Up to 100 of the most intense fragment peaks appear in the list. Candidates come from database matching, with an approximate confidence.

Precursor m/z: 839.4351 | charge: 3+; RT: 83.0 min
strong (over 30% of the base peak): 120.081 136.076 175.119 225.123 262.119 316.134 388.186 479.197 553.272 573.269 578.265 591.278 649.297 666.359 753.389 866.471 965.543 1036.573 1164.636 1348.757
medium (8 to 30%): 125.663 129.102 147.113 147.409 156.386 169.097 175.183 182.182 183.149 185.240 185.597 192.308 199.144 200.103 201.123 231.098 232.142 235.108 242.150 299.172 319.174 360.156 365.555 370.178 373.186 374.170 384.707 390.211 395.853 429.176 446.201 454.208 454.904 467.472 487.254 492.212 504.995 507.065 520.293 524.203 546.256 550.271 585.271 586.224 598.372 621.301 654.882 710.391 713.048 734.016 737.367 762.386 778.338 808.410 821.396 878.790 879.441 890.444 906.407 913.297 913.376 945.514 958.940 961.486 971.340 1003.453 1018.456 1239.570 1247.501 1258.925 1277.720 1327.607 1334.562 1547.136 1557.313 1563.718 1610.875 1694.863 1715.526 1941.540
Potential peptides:
1) ETFNVPAM[+15.9949]YVAIQAVLSLYASGR | 0.99
Mods: oxidation on M8
Molecular formula: C114H178N28O34S
Monoisotopic mass: 2515.2781 Da
Precursor error: +2.1 ppm
Share of listed intensity explained: 57%
Bond coverage: 17 of 22
Explained peaks: 175.119 is y1 | 232.142 is y2 | 319.174 is y3 | 390.211 is y4 | 553.272 is y5 | 666.359 is y6 | 753.389 is y7 | 866.471 is y8 | 965.543 is y9 | 1036.573 is y10 | 1164.636 is y11 | 1277.720 is y12 | 1348.757 is y13 | 1610.875 is y15 | 231.098 is b2 | 492.212 is b4 | 591.278 is b5 | 906.407 is b8 | 1239.570 is b11 | 373.186 is y4-NH3 | 360.156 is b3-H2O | 573.269 is b5-H2O | 169.097 is internal PA | 200.103 is internal QA | 201.123 is internal LS | 235.108 is internal YA | 242.150 is internal IQ | 262.119 is internal FN | 299.172 is internal QAV | 316.134 is internal PAM[+15.9949] | 479.197 is internal PAM[+15.9949]Y | 578.265 is internal PAM[+15.9949]YV | 649.297 is internal PAM[+15.9949]YVA | 120.081 is imm(F) | 136.076 is imm(Y)

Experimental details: Derived from Homo sapiens. Experimental condition: clinical group: histologically normal; time: adult; material: urinary bladder; extract: SDS-PAGE gel protein fractionation; method: gel fractionation, LTQ Orbitrap Elite; fraction: 21. Fragmented by HCD.